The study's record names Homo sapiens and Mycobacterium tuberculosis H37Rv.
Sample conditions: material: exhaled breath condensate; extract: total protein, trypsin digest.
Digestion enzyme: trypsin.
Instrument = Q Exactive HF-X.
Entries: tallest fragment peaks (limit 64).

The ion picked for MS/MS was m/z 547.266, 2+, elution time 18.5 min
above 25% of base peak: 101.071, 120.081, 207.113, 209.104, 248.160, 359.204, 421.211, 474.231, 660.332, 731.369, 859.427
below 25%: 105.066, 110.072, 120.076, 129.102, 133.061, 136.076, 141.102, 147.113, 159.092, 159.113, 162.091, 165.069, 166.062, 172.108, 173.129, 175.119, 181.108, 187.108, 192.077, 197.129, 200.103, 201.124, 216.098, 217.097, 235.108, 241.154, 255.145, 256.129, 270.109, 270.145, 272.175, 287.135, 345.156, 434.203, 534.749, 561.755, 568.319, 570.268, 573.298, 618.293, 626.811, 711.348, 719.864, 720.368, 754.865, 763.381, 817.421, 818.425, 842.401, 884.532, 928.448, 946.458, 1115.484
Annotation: Imm-Q = 101.071, Imm-F = 120.081, int(SV-CO) = 159.113, int(QA-CO) = 172.108, y1 = 175.119, int(SV) = 187.108, int(QA) = 200.103, a2 = 207.113, int(SQ) = 216.098, b2-H2O = 217.097, b2 = 235.108, y2-NH3 = 255.145, y2 = 272.175, int(SQA) = 287.135, b3-H2O = 345.156, y3 = 359.204, y8-H2O²⁺ = 421.211, b4 = 434.203, y4 = 474.231, y5 = 573.298, y6 = 660.332, y7 = 731.369, y8-NH3 = 842.401, y8 = 859.427, y9-H2O = 928.448, y9 = 946.458
Sequence: FSQASVDSPR (0.99)
Mods: none; Chemical formula: C46H72N14O17; Bond coverage: 9 of 9; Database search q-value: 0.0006; Source protein: Serine/threonine-protein kinase PknB (pknB, P9WI81); Protein positions: 520-529; Organism: Mycobacterium tuberculosis; Neutral mass: 1092.517 Da; Order taken from the database: none